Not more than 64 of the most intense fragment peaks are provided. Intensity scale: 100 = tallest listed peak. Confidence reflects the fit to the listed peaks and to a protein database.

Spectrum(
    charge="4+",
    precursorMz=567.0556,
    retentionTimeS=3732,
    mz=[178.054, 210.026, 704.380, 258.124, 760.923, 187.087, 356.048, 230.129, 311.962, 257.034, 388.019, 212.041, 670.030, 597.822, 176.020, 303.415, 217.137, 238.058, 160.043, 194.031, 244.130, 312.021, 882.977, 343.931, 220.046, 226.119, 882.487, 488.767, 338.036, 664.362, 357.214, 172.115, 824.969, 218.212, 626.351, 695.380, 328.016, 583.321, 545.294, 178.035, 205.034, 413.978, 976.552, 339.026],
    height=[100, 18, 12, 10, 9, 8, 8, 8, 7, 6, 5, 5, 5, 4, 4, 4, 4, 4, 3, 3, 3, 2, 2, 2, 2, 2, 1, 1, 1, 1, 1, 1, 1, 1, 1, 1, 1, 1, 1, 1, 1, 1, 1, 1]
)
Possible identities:
  AWMLDKLGGVFAPRPSTGPHK | 90%
Elemental formula: C104H161N29O26S; Explained intensity: 21%; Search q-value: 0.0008; Protein: 40S ribosomal protein S4 (Dvir\GJ13462, B4LC10); Residues: 17-37; Protein's organism: Drosophila virilis; Measured neutral mass: 2264.193 Da; Order not shown by the fragments: A1-W2, G8-V10, F11-A12, P13-K21
Annotation: 230.129 is a2, 258.124 is b2, 357.214 is LDK internal, 488.767 is y9 2+, 597.822 is y11 2+, 626.351 is y18 3+, 670.030 is y19 3+, 695.380 is y14-H2O 2+, 704.380 is y14 2+, 760.923 is y15 2+, 824.969 is y16 2+, 882.487 is y17 2+

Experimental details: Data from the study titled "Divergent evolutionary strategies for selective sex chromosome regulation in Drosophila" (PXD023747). The material is from Drosophila virilis. The study asks how the dosage compensation complex selects X-chromosome binding sites in Drosophila virilis compared with D. melanogaster. FLAG-tagged virilis MSL2 was affinity-purified and its interacting proteins identified by label-free mass spectrometry against FLAG-only control pull-downs, with 4 biological replicates each. Recorded for this sample: treatment: FLAG pull-down of MSL2vir-FLAG; extract: anti-FLAG affinity purification, on-bead tryptic digest. Digest: trypsin. Instrument: Q Exactive HF, HCD.